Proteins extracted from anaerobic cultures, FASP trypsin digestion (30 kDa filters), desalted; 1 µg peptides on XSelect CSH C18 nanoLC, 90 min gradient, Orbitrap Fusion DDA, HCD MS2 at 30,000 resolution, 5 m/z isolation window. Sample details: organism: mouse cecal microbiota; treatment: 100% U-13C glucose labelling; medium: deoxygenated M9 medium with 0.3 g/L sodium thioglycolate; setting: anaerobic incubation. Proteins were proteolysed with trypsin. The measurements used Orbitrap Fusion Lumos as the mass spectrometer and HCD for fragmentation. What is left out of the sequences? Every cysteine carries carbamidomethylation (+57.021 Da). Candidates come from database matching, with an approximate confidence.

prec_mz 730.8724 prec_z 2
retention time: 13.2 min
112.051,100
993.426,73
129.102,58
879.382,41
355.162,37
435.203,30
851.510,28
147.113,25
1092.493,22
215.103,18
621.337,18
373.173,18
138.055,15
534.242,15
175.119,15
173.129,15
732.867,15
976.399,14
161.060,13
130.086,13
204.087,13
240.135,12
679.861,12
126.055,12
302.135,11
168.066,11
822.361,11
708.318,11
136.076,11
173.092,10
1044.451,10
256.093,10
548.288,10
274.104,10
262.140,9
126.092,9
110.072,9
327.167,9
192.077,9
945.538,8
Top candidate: AYDHELIDASAKK, probability 0.60; none of these, probability 0.40
Peaks accounted for:
110.072	imm H
129.102	y1-H2O
130.086	y1-NH3
136.076	imm Y
147.113	y1